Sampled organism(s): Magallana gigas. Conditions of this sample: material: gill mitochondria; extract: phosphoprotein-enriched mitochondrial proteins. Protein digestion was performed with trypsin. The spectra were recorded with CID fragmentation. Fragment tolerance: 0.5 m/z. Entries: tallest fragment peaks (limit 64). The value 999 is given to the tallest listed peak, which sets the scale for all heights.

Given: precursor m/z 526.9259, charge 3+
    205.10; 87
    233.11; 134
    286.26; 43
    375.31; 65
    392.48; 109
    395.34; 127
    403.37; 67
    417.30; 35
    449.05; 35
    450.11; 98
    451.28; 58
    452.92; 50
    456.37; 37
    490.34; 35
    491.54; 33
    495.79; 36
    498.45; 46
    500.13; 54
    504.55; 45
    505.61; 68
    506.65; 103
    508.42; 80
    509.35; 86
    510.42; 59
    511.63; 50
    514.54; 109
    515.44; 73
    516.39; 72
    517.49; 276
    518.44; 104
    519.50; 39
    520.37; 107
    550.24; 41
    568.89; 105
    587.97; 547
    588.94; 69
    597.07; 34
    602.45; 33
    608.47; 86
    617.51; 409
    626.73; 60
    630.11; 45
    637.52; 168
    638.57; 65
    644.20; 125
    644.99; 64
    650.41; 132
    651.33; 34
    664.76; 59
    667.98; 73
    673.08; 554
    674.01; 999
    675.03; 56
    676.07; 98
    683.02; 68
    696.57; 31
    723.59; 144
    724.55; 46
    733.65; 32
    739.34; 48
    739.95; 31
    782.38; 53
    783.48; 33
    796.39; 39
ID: TMIPHSYVSIEC(pam)K (confidence 65%)
Precursor neutral mass: 1577.756 Da
Annotation:
    205.10; 87 [a2]
    233.11; 134 [b2]
    286.26; 43 [none]
    375.31; 65 [y6²⁺]
    392.48; 109 [none]
    395.34; 127 [none]
    403.37; 67 [none]
    417.30; 35 [none]
    449.05; 35 [none]
    450.11; 98 [y3]
    451.28; 58 [none]
    452.92; 50 [none]
    456.37; 37 [none]
    490.34; 35 [none]
    491.54; 33 [none]
    495.79; 36 [none]
    498.45; 46 [none]
    500.13; 54 [none]
    504.55; 45 [none]
    505.61; 68 [none]
    506.65; 103 [none]
    508.42; 80 [none]
    509.35; 86 [none]
    510.42; 59 [none]
    511.63; 50 [none]
    514.54; 109 [none]
    515.44; 73 [none]
    516.39; 72 [none]
    517.49; 276 [none]
    518.44; 104 [none]
    519.50; 39 [none]
    520.37; 107 [none]
    550.24; 41 [none]
    568.89; 105 [y9²⁺]
    587.97; 547 [none]
    588.94; 69 [none]
    597.07; 34 [none]
    602.45; 33 [none]
    608.47; 86 [y10-H2O²⁺]
    617.51; 409 [y10²⁺]
    626.73; 60 [none]
    630.11; 45 [none]
    637.52; 168 [none]
    638.57; 65 [none]
    644.20; 125 [none]
    644.99; 64 [none]
    650.41; 132 [y5]
    651.33; 34 [y5+i]
    664.76; 59 [none]
    667.98; 73 [none]
    673.08; 554 [none]
    674.01; 999 [y11²⁺]
    675.03; 56 [none]
    676.07; 98 [none]
    683.02; 68 [none]
    696.57; 31 [none]
    723.59; 144 [none]
    724.55; 46 [none]
    733.65; 32 [none]
    739.34; 48 [none]
    739.95; 31 [none]
    782.38; 53 [none]
    783.48; 33 [none]
    796.39; 39 [none]